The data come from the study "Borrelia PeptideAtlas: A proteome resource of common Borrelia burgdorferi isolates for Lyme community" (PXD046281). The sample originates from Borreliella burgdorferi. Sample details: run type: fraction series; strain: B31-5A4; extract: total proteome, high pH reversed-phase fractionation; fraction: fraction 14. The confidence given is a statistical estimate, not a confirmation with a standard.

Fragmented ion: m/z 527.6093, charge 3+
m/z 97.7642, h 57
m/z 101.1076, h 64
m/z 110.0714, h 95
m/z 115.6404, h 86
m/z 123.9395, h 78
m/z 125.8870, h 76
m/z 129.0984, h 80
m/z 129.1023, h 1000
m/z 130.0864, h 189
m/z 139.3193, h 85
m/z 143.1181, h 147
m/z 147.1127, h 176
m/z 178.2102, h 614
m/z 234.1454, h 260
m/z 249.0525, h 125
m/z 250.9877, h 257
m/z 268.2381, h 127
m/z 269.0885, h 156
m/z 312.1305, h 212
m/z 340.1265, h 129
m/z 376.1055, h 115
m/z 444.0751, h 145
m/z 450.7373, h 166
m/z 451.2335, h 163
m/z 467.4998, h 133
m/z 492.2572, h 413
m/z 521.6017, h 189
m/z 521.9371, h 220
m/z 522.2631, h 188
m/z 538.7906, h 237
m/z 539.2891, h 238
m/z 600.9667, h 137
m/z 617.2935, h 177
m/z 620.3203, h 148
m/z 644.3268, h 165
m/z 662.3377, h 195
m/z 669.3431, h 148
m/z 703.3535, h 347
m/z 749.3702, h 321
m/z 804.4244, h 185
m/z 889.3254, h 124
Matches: unassigned